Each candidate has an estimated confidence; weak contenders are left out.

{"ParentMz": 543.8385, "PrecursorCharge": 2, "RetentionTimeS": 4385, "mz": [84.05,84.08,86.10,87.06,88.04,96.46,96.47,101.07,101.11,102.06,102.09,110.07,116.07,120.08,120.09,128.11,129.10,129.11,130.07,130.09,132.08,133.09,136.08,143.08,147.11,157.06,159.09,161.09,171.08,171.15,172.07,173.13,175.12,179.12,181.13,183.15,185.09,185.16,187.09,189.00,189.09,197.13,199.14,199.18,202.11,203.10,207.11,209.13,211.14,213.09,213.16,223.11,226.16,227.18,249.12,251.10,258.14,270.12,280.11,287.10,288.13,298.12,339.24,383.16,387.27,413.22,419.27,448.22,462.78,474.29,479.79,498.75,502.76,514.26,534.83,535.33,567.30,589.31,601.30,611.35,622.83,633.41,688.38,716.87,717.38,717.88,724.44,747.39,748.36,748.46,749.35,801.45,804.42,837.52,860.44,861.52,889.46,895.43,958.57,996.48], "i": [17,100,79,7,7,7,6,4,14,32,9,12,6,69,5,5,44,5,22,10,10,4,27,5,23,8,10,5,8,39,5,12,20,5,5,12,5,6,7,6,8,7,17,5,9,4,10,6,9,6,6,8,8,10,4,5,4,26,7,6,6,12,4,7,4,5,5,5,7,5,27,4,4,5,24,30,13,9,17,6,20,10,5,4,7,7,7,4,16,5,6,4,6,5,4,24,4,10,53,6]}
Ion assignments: 175.12 = y1 +R | 387.27 = y3 +IV | 633.41 = y5 +FV | 861.52 = y7 +LD | 958.57 = y8 +P | 479.79 = y8++ | 226.16 = b2 +KP | 339.24 = b3 +L | 209.13 = b2-NH3 | 101.11 = a1 | 534.83 = precursor-H2O++ | 535.33 = precursor-NH3++ | 84.08 = immonium K-NH3 | 86.10 = immonium L/I | 88.04 = immonium D | 120.08 = immonium F
Rank 1: KPLDFVIVR, probability 99%
Molecular formula: C52H87N13O12; Intensity explained: 38%; Bonds covered: 6 of 8; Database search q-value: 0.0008; Protein's organism: Pristionchus pacificus

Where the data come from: The study's record names Caenorhabditis briggsae and Pristionchus pacificus. Gravid adult lysate immunoprecipitation; short SDS-PAGE run, in-gel trypsin digestion, StageTip desalting; nano-LC C18 94 min gradient on Q Exactive Plus, top 10 data-dependent acquisition, label-free quantification with MaxQuant. The protease used was trypsin. Note that the data were acquired on Q Exactive Plus with HCD fragmentation.